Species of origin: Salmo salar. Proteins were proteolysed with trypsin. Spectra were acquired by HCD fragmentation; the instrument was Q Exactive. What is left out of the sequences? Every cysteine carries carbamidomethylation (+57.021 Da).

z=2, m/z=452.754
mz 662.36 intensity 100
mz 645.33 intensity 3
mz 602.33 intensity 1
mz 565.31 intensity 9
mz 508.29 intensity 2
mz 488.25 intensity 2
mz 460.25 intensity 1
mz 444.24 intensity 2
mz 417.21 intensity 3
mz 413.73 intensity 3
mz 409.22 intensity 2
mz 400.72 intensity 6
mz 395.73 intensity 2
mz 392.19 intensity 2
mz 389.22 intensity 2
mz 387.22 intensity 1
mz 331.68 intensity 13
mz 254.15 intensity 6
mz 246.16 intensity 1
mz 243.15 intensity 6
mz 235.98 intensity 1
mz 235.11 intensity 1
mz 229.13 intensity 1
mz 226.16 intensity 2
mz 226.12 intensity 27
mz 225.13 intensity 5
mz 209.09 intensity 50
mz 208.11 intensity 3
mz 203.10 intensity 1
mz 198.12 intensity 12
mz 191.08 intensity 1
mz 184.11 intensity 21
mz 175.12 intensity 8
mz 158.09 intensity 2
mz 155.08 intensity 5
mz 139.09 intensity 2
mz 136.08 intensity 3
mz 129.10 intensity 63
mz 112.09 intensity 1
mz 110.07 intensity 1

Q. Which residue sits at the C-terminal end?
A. R (arginine).

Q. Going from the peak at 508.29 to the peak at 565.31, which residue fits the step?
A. The observed gap, 57.02, agrees with the residue mass of glycine (G), 57.02.

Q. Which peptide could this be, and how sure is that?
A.
1. NKPGVYAR (very strong, 99%)

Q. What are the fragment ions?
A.
y1	175.12
y2	246.16
y3	409.22
y4	508.29
y5	565.31
y6	662.36
y6^2	331.68
y7^2	395.73
b2	243.15
y1-17	158.09
y2-17	229.13
y3-17	392.19
y6-17	645.33
y7-17^2	387.22
b2-18	225.13
b2-17	226.12
prec-17^2	444.24
internal-PG	155.08
internal-KP	226.16
internal-YA	235.11
internal-PGV	254.15
internal-PGVY	417.21
internal-PGVYA	488.25
immonium R-17	112.09
immonium Y	136.08

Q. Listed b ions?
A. b2.

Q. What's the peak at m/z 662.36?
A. For m/z 662.36, the assignment is y6: the last 6 residues (PGVYAR), charge 1+.

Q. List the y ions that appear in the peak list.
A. y1, y2, y3, y4, y5, y6 and y7.

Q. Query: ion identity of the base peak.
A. m/z 662.36 is y6: the last 6 residues (PGVYAR), charge 1+.